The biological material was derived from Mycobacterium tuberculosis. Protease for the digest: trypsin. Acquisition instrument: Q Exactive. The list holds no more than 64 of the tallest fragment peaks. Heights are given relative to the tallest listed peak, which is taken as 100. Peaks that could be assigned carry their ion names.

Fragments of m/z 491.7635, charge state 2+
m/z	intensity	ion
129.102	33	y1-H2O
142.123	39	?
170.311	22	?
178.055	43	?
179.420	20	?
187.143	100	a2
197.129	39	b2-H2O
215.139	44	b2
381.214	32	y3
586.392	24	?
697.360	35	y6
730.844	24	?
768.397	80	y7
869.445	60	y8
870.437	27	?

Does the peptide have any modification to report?
The answer is no.

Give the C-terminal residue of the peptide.
K, lysine.

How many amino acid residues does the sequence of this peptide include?
It has 9 residues.

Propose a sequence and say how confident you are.
  LTASTQSFK (0.99)

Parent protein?
Probable lipoprotein aminopeptidase LpqL (lpqL, P96264), residues 241 to 249.

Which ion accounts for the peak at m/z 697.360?
m/z 697.360 represents y6, namely the last 6 residues (STQSFK), charge 1+.

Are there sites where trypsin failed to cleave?
None.